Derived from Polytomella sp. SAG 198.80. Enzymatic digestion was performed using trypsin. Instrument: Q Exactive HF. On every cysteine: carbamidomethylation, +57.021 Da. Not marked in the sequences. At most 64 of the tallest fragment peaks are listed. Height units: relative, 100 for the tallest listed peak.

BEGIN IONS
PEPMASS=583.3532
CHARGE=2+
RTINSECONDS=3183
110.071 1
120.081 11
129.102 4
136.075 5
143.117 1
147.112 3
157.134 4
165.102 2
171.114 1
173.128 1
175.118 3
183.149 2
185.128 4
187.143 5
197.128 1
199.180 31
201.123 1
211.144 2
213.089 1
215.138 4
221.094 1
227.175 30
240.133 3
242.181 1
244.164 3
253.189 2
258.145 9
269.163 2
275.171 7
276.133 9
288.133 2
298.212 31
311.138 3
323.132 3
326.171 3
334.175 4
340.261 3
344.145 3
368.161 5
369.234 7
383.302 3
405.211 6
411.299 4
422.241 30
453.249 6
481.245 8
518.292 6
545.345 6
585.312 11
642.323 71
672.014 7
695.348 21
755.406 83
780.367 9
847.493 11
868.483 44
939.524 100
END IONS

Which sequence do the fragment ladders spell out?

Precursor m/z 583.3532, charge 2+, neutral mass 1164.692 Da.

For the y series, read from the C-terminus and start from water plus a proton (19.018):
y1 147.112: +128.094 = K
y2 275.171: +128.059 = Q
y3 422.241: +147.070 = F
y5 642.323: +220.082 = maybe G + Y; order not shown
y6 755.406: +113.083 = L/I
y7 868.483: +113.077 = L/I
y8 939.524: +71.041 = A
Taking the last y ion from MH+ leaves 226.18 = perhaps L/I + L/I

b series, read from the N-terminus, beginning at a proton (1.007):
b2 227.175: +226.168 = perhaps L/I + L/I
b3 298.212: +71.037 = A
b4 411.299: +113.087 = L/I

These steps get as far as <gap 226.168>ALL<gap 220.082>FQK, leaving the gaps open. Read L as L or I.

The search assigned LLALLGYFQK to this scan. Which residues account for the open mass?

226.168: LL, 226.168 by calculation
220.082: GY, 220.085 by calculation
The peptide's calculated mass is 1164.691 Da.

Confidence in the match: confident
Identified fragments:
939.524 → y8
755.406 → y6
642.323 → y5
868.483 → y7
199.180 → a2
298.212 → b3
227.175 → b2
422.241 → y3
120.081 → immonium F
258.145 → y2-NH3
276.133 → int. FQ
481.245 → int. LGYF
275.171 → y2
405.211 → y3-NH3
518.292 → y9-NH3(2+)
136.075 → immonium Y
368.161 → int. GYF
334.175 → int. LGY
129.102 → y1-H2O
157.134 → int. LA-CO
411.299 → b4
185.128 → int. LA
147.112 → y1
383.302 → a4
311.138 → int. YF
143.117 → int. LG-CO
171.114 → int. LG